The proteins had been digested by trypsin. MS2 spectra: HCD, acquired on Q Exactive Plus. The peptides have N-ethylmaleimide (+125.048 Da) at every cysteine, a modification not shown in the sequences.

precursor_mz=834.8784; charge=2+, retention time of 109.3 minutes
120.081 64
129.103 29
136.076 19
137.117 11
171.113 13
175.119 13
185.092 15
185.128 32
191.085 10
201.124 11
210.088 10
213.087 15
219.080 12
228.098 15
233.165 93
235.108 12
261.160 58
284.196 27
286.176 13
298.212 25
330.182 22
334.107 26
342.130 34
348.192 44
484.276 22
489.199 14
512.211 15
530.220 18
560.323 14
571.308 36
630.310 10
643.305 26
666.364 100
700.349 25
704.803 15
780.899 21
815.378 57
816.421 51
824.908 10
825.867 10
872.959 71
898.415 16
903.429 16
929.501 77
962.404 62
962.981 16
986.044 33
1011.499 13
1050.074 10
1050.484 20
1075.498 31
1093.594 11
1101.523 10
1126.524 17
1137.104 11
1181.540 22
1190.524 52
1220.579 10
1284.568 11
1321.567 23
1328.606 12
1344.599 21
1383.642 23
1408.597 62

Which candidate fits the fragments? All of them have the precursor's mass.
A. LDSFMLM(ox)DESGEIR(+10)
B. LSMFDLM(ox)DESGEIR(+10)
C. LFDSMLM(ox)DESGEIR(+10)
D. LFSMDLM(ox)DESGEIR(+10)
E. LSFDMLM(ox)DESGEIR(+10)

Choose D, LFSMDLM(ox)DESGEIR(+10).

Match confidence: confident, 99%
Fragment assignments:
  120.081 imm(F)
  185.128 y1
  191.085 int(SM-CO)
  219.080 int(SM)
  233.165 a2
  235.108 int(FS)
  261.160 b2
  298.212 y2
  330.182 b3-H2O
  334.107 int(SMD)
  348.192 b3
  484.276 y4
  571.308 y5
  700.349 y6
  704.803 y12++
  815.378 y7
  825.867 precursor-H2O++
  898.415 y8-CH4SO
  1011.499 y9-CH4SO
  1075.498 y9
  1126.524 y10-CH4SO
  1190.524 y10
  1321.567 y11
  1344.599 y12-CH4SO
  1408.597 y12